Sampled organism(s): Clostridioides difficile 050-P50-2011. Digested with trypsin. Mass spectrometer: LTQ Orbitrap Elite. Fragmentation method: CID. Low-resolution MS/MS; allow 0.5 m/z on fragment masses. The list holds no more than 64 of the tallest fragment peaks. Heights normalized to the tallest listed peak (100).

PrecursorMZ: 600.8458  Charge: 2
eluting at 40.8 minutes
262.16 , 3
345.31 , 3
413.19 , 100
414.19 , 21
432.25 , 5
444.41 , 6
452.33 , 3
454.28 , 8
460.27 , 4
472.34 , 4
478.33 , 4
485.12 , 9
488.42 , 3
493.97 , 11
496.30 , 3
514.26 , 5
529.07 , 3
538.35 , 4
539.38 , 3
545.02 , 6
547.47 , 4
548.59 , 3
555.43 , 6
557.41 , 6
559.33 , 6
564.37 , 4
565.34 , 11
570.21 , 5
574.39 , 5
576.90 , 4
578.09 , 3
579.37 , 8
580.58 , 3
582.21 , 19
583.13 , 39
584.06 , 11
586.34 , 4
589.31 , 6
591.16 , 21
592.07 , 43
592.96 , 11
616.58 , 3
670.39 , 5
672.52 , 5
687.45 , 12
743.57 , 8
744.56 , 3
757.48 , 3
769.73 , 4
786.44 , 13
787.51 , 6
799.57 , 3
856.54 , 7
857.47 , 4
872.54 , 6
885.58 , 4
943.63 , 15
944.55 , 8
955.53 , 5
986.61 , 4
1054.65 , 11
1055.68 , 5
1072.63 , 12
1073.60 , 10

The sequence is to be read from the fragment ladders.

The uncharged mass of the precursor at m/z 600.8458 (2+) is 1199.677 Da.

y series | from C-terminus | start H2O + H+ (19.018):
y? 345.31: +326.29 = a gap consistent with Y + Y
y? 460.27: +114.96 = D
y? 559.33: +99.06 = V
y? 672.52: +113.19 = L/I
y? 743.57: +71.05 = A
y? 872.54: +128.97 = E
y? 943.63: +71.09 = A
y? 1072.63: +129.00 = E
From: last y ion; to: whole peptide (MH+); difference: 128.05 = K/Q

The b series goes from the N-terminus, and its starting value is a proton (1.007):
b? 856.54: +855.53 = a gap, not read here
b? 955.53: +98.99 = V
b? 1054.65: +99.12 = V
From the last b ion up to MH+ less water: 128.02 = K/Q

Answer: the peptide is KEAEALVDVVK, with calculated mass 1199.676 Da. The ladders do not distinguish L from I or K from Q.

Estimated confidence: very strong, 99%
Labelled peaks:
- precursor-H2O++, 592.07
- y9, 943.63
- y10, 1072.63
- b10, 1054.65
- y7, 743.57
- y9 13C, 944.55
- b8, 856.54
- y8, 872.54
- y5, 559.33
- y6, 672.52
- b9, 955.53
- y4, 460.27
- b8 13C, 857.47
- y9++, 472.34
- y7 13C, 744.56
- y3, 345.31